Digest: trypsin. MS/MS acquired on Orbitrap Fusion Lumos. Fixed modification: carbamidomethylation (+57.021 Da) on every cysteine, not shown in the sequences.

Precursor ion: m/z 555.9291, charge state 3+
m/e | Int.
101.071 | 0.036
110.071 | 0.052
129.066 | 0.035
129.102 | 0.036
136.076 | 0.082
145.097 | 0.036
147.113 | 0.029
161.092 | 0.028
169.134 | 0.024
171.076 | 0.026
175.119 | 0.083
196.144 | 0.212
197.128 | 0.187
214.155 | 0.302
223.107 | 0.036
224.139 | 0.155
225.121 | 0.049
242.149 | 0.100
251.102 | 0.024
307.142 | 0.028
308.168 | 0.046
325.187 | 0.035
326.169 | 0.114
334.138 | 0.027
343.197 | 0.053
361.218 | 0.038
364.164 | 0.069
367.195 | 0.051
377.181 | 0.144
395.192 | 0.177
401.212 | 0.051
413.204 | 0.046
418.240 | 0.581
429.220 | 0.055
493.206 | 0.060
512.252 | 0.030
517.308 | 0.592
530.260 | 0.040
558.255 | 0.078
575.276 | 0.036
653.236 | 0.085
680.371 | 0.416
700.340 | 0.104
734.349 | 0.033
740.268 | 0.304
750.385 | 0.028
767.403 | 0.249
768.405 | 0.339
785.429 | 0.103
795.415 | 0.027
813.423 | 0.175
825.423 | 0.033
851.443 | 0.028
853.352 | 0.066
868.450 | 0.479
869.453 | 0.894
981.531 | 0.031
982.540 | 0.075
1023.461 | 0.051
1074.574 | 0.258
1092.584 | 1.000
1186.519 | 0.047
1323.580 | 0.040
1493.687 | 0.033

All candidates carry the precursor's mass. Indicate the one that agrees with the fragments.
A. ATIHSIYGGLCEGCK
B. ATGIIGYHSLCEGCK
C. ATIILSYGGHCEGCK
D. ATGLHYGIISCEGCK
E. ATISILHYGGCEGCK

Option: D; peptide: ATGLHYGIISCEGCK. Matched b and y fragment ions: 6 for A, 10 for B, 6 for C, 14 for D and 6 for E.

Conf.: high, 99%
Ion assignments: 110.071 immonium H | 129.102 y_1-H2O | 136.076 immonium Y | 145.097 a_2 | 147.113 y_1 | 307.142 y_2 | 325.187 b_4-H2O | 343.197 b_4 | 364.164 y_3 | 493.206 y_4 | 653.236 y_5 | 700.340 b_7 | 740.268 y_6 | 785.429 a_8 | 795.415 b_8-H2O | 813.423 b_8 | 853.352 y_7 | 1023.461 y_9 | 1186.519 y_10 | 1323.580 y_11 | 1493.687 y_13